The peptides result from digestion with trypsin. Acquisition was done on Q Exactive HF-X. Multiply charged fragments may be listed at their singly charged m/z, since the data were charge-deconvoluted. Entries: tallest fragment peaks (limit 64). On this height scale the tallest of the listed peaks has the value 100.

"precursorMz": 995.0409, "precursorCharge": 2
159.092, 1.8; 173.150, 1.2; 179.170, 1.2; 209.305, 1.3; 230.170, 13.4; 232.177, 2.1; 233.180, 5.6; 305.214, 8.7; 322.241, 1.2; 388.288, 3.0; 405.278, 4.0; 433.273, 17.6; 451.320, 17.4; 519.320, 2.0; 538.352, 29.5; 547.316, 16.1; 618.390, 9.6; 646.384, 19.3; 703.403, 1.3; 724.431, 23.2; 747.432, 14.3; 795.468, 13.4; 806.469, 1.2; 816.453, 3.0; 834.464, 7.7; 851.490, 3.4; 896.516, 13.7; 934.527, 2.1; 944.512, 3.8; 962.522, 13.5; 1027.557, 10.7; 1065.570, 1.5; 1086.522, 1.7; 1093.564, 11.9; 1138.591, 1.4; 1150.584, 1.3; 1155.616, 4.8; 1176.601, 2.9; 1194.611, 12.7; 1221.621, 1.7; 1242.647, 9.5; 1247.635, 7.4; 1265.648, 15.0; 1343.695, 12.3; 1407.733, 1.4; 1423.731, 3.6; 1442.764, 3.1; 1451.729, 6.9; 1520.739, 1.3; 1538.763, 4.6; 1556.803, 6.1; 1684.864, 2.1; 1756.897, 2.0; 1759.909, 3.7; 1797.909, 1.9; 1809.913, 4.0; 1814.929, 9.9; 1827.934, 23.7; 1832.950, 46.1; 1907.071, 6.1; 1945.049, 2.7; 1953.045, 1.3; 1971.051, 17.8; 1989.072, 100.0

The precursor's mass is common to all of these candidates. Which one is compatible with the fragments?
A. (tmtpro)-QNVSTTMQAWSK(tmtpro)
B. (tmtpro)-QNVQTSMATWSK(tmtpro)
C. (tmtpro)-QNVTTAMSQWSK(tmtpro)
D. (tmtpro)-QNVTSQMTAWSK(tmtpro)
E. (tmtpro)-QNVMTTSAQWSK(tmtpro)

D

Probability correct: 99%
Marked peaks:
| m/z | ion |
|---|---|
| 159.092 | Imm-W |
| 305.214 | cleaved tag |
| 405.278 | a1 |
| 433.273 | b1 |
| 451.320 | y1 |
| 519.320 | a2 |
| 538.352 | y2 |
| 547.316 | b2 |
| 618.390 | a3 |
| 646.384 | b3 |
| 724.431 | y3 |
| 747.432 | b4 |
| 795.468 | y4 |
| 806.469 | a5 |
| 816.453 | b5-H2O |
| 834.464 | b5 |
| 896.516 | y5 |
| 934.527 | a6 |
| 944.512 | b6-H2O |
| 962.522 | b6 |
| 1027.557 | y6 |
| 1065.570 | a7 |
| 1093.564 | b7 |
| 1138.591 | y7-NH3 |
| 1155.616 | y7 |
| 1176.601 | b8-H2O |
| 1194.611 | b8 |
| 1242.647 | y8 |
| 1247.635 | b9-H2O |
| 1265.648 | b9 |
| 1343.695 | y9 |
| 1423.731 | a10 |
| 1442.764 | y10 |
| 1451.729 | b10 |
| 1520.739 | b11-H2O |
| 1538.763 | b11 |
| 1556.803 | y11 |
| 1989.072 | precursor |